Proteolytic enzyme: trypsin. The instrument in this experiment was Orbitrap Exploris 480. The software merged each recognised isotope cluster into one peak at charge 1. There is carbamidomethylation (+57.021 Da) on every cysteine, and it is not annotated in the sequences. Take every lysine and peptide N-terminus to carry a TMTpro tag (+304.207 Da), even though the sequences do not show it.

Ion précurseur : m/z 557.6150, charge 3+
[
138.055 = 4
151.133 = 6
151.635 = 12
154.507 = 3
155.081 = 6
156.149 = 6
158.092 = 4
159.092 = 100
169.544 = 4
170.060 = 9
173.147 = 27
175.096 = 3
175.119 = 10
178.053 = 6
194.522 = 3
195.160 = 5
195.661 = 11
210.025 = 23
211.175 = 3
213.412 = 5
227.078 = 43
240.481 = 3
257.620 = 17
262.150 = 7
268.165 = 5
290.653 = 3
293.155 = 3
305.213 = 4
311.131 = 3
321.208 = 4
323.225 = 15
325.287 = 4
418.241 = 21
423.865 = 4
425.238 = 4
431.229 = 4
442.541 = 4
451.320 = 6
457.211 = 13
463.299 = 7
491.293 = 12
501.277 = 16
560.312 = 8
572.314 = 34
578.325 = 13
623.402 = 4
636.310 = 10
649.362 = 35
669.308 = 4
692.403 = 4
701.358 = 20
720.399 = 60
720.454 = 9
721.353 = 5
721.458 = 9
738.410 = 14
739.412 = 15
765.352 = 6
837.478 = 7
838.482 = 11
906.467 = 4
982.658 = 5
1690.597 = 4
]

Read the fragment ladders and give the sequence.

The precursor at m/z 557.6150, charge 3+, has a neutral mass of 1669.823 Da.

From a start of water plus a proton (19.018), the y ions read from the C-terminal end:
y1 175.119: +156.101 = R
y2 262.150: +87.031 = S
y(n) 418.241: +156.091 = possibly R, or G + V
y(n) 636.310: +218.069 = possibly A + M(+15.99), or M + S
y(n) 765.352: +129.042 = E
Subtracting the last y ion from MH+: 905.48 = a gap (residues unknown)

b series read N-terminus first; origin at a proton (1.007):
b1 491.293: +490.286 = W with the terminal +304.21
b2 578.325: +87.032 = S
b3 649.362: +71.037 = A
b4 720.399: +71.037 = A

Across the two ladders, b 720.399 to the complement of y 765.352: 186.09 = W

These steps get as far as WSAAWE[218.069 Da][156.091 Da]SR, leaving the gaps open.

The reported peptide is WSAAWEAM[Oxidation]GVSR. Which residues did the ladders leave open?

The gap of 218.069 is AM[Oxidation], calculated 218.073.
The gap of 156.091 is GV, calculated 156.090.
Whole peptide: calculated 1669.821 Da, measured 1669.823.

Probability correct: 99%
Peak identities: y1 (175.119); y2 (262.150); y4 (418.241); y6 (636.310); y7 (765.352); b1 (491.293); b2 (578.325); b3 (649.362); b4 (720.399); y1-NH3 (158.092); y5-CH4SO (501.277); y6-CH4SO (572.314); y7-CH4SO (701.358); b2-H2O (560.312); a1 (463.299); a4 (692.403); Imm-W (159.092); tag ion (305.213)